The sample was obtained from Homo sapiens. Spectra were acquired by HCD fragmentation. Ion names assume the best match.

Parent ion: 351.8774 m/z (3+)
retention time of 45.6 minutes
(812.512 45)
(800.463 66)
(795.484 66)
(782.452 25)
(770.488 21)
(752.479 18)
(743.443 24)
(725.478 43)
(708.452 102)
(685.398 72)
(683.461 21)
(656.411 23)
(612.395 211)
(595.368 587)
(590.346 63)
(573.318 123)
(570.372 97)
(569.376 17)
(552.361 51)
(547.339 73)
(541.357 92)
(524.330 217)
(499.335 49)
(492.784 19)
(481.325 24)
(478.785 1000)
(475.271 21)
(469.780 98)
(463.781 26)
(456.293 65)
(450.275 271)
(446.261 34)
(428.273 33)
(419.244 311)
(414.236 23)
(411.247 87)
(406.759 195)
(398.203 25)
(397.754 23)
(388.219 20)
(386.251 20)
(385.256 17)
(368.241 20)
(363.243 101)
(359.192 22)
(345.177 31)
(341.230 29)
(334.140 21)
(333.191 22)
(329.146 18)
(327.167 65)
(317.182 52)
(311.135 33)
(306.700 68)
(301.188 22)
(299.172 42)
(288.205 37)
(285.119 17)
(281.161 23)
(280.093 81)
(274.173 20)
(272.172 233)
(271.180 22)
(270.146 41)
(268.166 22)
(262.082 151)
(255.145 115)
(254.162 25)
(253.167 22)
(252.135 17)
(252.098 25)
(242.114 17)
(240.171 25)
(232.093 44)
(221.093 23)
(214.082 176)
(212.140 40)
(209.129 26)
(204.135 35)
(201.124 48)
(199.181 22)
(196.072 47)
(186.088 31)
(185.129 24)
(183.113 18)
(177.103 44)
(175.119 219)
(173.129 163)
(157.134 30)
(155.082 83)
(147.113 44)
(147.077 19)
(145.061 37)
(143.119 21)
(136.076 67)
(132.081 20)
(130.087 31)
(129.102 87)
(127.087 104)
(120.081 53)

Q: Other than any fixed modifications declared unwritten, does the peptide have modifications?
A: No.

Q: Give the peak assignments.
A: 127.09 (a2); 145.06 (internal GS); 155.08 (b2); 157.13 (internal IA-CO); 173.13 (internal SI-CO); 175.12 (y1); 183.11 (internal SI-H2O); 185.13 (internal IA); 201.12 (internal SI); 214.08 (internal GSS-H2O); 232.09 (internal GSS); 242.11 (b3); 254.16 (y2-H2O); 255.15 (y2-NH3); 271.18 (y4++); 272.17 (y2); 306.70 (y5++); 311.14 (b4-H2O); 329.15 (b4); 341.23 (internal ALR); 345.18 (internal GSSI); 359.19 (internal SSIA); 363.24 (y6++); 397.75 (y7-H2O++); 406.76 (y7++); 411.25 (y3-NH3); 428.27 (y3); 450.28 (y8++); 469.78 (y9-H2O++); 478.79 (y9++); 524.33 (y4-NH3); 541.36 (y4); 595.37 (y5-NH3); 612.40 (y5); 708.45 (y6-NH3); 725.48 (y6); 782.45 (b8); 795.48 (y7-NH3); 812.51 (y7)

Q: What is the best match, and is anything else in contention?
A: PGSSIALRPR - 0.99

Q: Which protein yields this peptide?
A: Chondroitin sulfate proteoglycan 5 (CSPG5, O95196), residues 333 to 342.

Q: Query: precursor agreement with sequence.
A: The expected m/z is 351.8770, making the error +1.2 ppm.